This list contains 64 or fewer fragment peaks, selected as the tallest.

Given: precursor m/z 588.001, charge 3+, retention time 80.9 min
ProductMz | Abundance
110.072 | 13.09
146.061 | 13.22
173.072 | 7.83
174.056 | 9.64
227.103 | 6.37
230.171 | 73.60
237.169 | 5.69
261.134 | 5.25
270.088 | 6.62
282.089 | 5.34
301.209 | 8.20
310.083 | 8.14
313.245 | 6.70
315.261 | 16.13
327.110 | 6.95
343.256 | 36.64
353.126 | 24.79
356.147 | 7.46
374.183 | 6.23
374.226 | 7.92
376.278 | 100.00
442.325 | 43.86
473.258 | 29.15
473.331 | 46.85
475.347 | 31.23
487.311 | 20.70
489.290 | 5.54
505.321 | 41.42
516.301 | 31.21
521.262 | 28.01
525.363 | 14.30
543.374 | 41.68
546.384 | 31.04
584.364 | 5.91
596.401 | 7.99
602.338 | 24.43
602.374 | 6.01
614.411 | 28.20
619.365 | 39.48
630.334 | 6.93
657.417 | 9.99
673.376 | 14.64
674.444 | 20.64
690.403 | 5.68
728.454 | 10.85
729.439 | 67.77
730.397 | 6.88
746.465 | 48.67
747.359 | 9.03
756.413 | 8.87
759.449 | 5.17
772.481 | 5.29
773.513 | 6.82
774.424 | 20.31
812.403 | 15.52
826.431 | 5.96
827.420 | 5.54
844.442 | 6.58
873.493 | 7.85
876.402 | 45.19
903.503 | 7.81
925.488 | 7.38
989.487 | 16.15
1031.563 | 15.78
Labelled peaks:
* 376.278 = y1 +K[TMT6plex]
* 475.347 = y2 +V
* 546.384 = y3 +A
* 674.444 = y4 +Q
* 773.513 = y5 +V
* 521.262 = b2 +[TMT6plex]-QM[Dioxidation]
* 747.359 = b4 +PE
* 876.402 = b5 +E
* 989.487 = b6 +I
* 657.417 = y4-17
* 356.147 = internal PEE
* 230.171 = whole tag
Assignment: [TMT6plex]-QM[Dioxidation]PEEIVQAVK[TMT6plex] - good
Mods: a TMT 6/10/11-plex tag on the N-terminus, dioxidation on M2 and a TMT 6/10/11-plex tag on K11; Monoisotopic mass: 1760.9748 Da; Share of listed intensity explained: 31%; Backbone bonds with an ion: 8 of 10; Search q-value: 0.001; Order not shown by the fragments: Q1-M2, P3-E4

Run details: The sample under study is from Desulfitobacterium hafniense DCB-2. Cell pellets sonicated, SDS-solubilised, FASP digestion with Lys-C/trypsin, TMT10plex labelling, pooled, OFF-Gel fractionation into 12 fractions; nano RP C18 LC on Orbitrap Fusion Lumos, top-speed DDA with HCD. Sample details: strain: DCB-2; material: cells; extract: OFF-Gel peptide fraction; fraction: 02. Proteolytic enzyme: trypsin. Which instrument and fragmentation? Orbitrap Fusion Lumos and HCD.